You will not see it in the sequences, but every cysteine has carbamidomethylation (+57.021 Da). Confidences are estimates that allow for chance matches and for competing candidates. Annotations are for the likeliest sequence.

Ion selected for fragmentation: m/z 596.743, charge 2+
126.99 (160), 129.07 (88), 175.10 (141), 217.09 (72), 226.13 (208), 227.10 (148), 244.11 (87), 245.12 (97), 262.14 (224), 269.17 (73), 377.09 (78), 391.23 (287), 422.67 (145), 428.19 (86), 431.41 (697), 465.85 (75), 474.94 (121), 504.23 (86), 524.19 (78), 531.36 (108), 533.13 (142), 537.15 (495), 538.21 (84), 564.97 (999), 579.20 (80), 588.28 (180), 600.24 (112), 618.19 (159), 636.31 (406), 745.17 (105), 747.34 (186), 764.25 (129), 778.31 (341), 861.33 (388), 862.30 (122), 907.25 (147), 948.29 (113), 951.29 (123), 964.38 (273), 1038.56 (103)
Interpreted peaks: 129.07 -> y1-18; 217.09 -> a2; 244.11 -> y2-18; 245.12 -> b2 or y2-17; 262.14 -> y2; 377.09 -> y3; 431.41 -> y7^2; 465.85 -> y8-18^2; 474.94 -> y8^2; 537.15 -> y4; 538.21 -> y4+i; 618.19 -> y5-18; 636.31 -> y5; 747.34 -> y6-17; 764.25 -> y6; 861.33 -> y7; 862.30 -> y7+i; 948.29 -> y8
What it could be: {"EDSPQVCDDK": 0.99}
Mods: only the fixed ones | Molecular formula: C46H73N13O22S | Bond coverage: 7 of 9 | Protein match: Centrosomal P4.1-associated protein (CPAP, Q9HC77) | Organism: Homo sapiens | Measured neutral mass: 1191.471 Da | Order taken from the database: E1-D2, D9-K10

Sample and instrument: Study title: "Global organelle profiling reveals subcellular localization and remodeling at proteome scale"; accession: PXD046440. Organisms in this study: Homo sapiens and Human coronavirus OC43. Sample conditions: strain: HEK293; material: cells. Peptides were generated by digestion with trypsin. Instrument: Orbitrap Fusion Lumos; fragmentation: HCD. Fragments were measured at unit resolution, so match them within 0.5 m/z.